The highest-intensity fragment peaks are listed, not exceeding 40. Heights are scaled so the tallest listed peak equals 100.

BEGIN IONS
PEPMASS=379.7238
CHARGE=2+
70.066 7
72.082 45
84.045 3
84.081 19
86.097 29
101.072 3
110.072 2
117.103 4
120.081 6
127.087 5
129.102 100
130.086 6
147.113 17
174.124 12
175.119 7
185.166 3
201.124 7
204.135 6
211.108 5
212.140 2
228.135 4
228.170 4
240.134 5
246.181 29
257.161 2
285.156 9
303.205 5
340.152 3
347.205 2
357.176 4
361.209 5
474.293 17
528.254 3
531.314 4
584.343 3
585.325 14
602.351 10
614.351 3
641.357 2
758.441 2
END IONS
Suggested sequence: VQGEVVK - 85%
Mods: none; Elemental formula: C33H59N9O11; Calculated monoisotopic mass: 757.4334 Da; Precursor error: -0.5 ppm; Intensity explained: 65%; Cleavages seen: 4 of 6; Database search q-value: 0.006; Species: Pseudomonas aeruginosa; Observed mass: 757.433 Da; Residues whose order the peaks leave open: V1-Q2, E4-V5
Ions assigned: 72.082 -> imm. V | 84.045 -> imm. E-H2O | 84.081 -> imm. K-NH3 | 101.072 -> imm. Q | 129.102 -> y1-H2O | 130.086 -> y1-NH3 | 147.113 -> y1 | 211.108 -> b2-NH3 | 228.135 -> b2 | 228.170 -> y2-H2O | 246.181 -> y2 | 257.161 -> a3 | 285.156 -> b3 | 474.293 -> y4 | 531.314 -> y5 | 641.357 -> y6-H2O | 758.441 -> p

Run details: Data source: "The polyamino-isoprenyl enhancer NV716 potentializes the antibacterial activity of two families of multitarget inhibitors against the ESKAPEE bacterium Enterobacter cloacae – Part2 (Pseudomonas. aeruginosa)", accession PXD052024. Species sampled: Pseudomonas aeruginosa BWHPSA046. Sample conditions: strain: PAO1; material: total cell lysate; extract: streptavidin enrichment of desthiobiotin-clicked proteins. Digested with trypsin. Recorded on Q Exactive Plus. Fragments with a clear isotope pattern were recalculated as singly charged ions.